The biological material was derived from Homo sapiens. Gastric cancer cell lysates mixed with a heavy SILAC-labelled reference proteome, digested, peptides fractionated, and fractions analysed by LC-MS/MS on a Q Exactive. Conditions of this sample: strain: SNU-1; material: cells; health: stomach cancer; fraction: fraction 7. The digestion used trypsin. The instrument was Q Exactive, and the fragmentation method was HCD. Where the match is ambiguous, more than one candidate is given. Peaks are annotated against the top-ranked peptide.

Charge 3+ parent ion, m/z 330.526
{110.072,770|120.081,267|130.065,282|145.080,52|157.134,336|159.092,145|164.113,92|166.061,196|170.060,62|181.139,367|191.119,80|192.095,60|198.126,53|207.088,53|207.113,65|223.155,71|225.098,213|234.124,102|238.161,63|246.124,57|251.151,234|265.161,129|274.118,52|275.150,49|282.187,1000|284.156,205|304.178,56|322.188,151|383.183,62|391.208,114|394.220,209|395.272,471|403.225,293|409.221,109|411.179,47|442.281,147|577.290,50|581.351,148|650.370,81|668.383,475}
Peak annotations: 181.139 is y1; 282.187 is y2; 395.272 is y3; 581.351 is y4; 668.383 is y5; 403.225 is y6++; 322.188 is b3; 409.221 is b4; 164.113 is y1-NH3; 265.161 is y2-NH3; 650.370 is y5-H2O; 394.220 is y6-H2O++; 304.178 is b3-H2O; 391.208 is b4-H2O; 577.290 is b5-H2O; 157.134 is a2; 207.088 is internal-HS-H2O; 223.155 is internal-IH-CO; 225.098 is internal-HS; 246.124 is internal-SW-CO; 251.151 is internal-IH; 274.118 is internal-SW; 411.179 is internal-HSW; 110.072 is Imm-H; 159.092 is Imm-W
Sequence: AIHSWLTR[Label:13C(6)] (99%)
Source protein: Proteasome subunit beta type-4 (PSMB4, P28070) | Organism: Homo sapiens